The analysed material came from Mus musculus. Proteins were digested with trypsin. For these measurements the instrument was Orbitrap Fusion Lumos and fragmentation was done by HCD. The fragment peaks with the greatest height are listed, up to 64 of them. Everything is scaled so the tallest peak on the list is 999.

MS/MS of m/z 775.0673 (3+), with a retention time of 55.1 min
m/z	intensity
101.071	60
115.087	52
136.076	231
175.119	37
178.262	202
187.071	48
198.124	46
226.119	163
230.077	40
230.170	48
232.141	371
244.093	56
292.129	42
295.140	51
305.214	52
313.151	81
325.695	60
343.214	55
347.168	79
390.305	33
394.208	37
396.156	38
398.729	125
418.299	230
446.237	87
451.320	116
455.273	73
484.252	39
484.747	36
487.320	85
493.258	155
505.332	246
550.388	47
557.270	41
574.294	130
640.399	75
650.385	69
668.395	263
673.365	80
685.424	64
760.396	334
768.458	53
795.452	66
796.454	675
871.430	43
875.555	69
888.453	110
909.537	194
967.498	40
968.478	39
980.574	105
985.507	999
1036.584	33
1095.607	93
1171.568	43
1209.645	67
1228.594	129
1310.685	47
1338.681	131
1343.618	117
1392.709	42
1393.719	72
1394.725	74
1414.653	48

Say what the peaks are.
101.071 → imm(Q)
136.076 → imm(Y)
175.119 → y1
187.071 → internal-AD
198.124 → internal-PQ-CO
226.119 → internal-PQ
230.077 → internal-DGG
232.141 → y2
244.093 → internal-ADG
292.129 → internal-YQ
295.140 → internal-PQS-H2O
305.214 → intact tag
313.151 → internal-PQS
347.168 → y3
390.305 → a1
418.299 → b1
446.237 → y4
484.252 → y9-H2O++
484.747 → y9-NH3++
487.320 → b2-H2O
493.258 → y9++
505.332 → b2
557.270 → y5-NH3
574.294 → y5
640.399 → a3
650.385 → b3-H2O
668.395 → b3
673.365 → y6
760.396 → y7
768.458 → a4
796.454 → b4
871.430 → y8-NH3
888.453 → y8
909.537 → b5
967.498 → y9-H2O
968.478 → y9-NH3
980.574 → b6
985.507 → y9
1095.607 → b7
1171.568 → y11
1209.645 → b9
1228.594 → y12
1310.685 → a10
1338.681 → b10
1343.618 → y13
1414.653 → y14

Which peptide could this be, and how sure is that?
[+304.2071]-ISYQLADGGEPQSVQVDGR [high]

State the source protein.
Tenascin XB (Tnxb, A0A5F8MPH8), residues 3900 to 3918 (other genes whose proteins hold it: 1).

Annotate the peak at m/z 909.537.
m/z 909.537 = b5; the first 5 residues (ISYQL), charge 1+.